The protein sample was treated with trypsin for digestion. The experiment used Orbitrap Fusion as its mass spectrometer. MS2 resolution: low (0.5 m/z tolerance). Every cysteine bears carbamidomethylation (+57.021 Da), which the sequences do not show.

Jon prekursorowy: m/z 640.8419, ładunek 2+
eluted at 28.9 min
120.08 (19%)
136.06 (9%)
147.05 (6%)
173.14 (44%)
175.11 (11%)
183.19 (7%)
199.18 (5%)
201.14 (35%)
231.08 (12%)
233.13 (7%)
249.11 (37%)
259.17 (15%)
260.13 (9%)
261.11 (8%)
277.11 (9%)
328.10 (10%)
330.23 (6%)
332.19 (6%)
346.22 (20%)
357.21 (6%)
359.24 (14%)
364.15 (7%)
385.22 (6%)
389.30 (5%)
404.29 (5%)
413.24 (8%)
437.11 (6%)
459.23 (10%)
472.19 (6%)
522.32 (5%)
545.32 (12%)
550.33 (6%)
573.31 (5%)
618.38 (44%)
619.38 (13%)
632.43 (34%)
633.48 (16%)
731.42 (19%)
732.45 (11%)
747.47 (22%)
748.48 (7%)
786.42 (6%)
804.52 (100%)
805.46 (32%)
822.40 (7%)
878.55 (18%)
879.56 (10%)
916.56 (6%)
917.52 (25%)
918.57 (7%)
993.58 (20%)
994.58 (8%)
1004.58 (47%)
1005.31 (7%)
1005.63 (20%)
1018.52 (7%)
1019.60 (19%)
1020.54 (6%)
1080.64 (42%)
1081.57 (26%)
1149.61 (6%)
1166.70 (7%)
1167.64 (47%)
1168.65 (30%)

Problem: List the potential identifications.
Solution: ISSDFITQEIK, probability 99%

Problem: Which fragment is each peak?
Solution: 1167.64 = y10, 618.38 = y5, 173.14 = a2, 1080.64 = y9, 201.14 = b2, 1168.65 = y10 13C, 1081.57 = y9 13C, 993.58 = y8, 120.08 = imm F, 731.42 = y6, 878.55 = y7, 619.38 = y5 13C, 732.45 = y6 13C, 879.56 = y7 13C, 994.58 = y8 13C, 183.19 = b2-H2O, 550.33 = b5, 357.21 = y6-H2O++, 385.22 = b4-H2O, 147.05 = y1, 1149.61 = y10-H2O, 522.32 = a5, 389.30 = y3

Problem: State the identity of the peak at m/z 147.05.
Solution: You are looking at y1 at m/z 147.05, which corresponds to the last residue (K), charge 1+.